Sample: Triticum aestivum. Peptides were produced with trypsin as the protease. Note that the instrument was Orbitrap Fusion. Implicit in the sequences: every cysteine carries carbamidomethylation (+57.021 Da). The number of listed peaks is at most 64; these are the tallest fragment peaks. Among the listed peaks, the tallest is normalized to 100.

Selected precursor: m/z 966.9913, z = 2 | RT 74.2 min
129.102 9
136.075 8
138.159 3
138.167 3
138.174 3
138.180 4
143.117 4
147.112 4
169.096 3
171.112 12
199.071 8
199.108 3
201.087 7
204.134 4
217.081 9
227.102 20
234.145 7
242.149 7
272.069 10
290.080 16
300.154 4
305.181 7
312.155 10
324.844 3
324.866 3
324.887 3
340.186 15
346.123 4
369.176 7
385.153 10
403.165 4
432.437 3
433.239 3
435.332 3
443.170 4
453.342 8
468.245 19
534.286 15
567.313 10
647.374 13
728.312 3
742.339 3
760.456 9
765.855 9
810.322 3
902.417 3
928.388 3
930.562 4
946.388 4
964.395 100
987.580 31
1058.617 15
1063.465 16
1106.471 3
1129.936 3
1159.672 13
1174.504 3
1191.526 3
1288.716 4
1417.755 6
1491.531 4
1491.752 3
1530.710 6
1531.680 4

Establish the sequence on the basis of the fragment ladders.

The precursor ion at m/z 966.9913 carries charge 2+, so its neutral mass is 1931.968 Da.

From a start of water plus a proton (19.018), the y ions read from the C-terminal end:
y1 147.112: +128.094 = K
y2 234.145: +87.033 = S
y3 305.181: +71.036 = A
y4 433.239: +128.058 = Q
y5 534.286: +101.047 = T
y6 647.374: +113.088 = L/I
y7 760.456: +113.082 = L/I
y9 930.562: +170.106 = tentatively A + V, or G + L/I, order unknown
y10 987.580: +57.018 = G
y11 1058.617: +71.037 = A
y12 1159.672: +101.055 = T
y13 1288.716: +129.044 = E
y14 1417.755: +129.039 = E
Gap between the last y ion and the whole peptide (MH+): 515.22 = a gap, not read here

b ions, from the N-terminus, starting at a proton (1.007):
b2 171.112: +170.105 = tentatively A + V, or G + L/I, order unknown
b3 300.154: +129.042 = E
b(n) 946.388: +646.234 = a gap, not read here

Joining the ladders at b 300.154 and y 1417.755: 216.07 = tentatively D + T, or E + S, order unknown

These singly charged ions give only part of the sequence: [170.105]E[216.07]EETAG[170.106]LLTQASK. Read L as L or I.

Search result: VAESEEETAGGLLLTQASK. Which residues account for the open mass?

170.105 = VA (calculated 170.106)
216.07 = SE (calculated 216.075)
170.106 = GL (calculated 170.106)
Total: 1931.969 Da calculated, 1931.968 Da from the precursor.

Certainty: very strong, 99%
Labelled peaks: y1-H2O at 129.102; a2 at 143.117; y1 at 147.112; b2 at 171.112; y2 at 234.145; b3 at 300.154; y3 at 305.181; internal-ESE at 346.123; b4-H2O at 369.176; y4 at 433.239; y5 at 534.286; y6 at 647.374; y7 at 760.456; b9-H2O at 928.388; y9 at 930.562; b9 at 946.388; y10 at 987.580; y11 at 1058.617; y12 at 1159.672; y13 at 1288.716; y14 at 1417.755
Probable co-eluting peptide: ECLPELQVPGGCASACGK (2+), giving y2 at 204.134; b2 at 290.080; b3 at 403.165; b6 at 742.339; y8 at 810.322; y10 at 964.395; y11 at 1063.465; y12 at 1191.526; y15 at 1530.710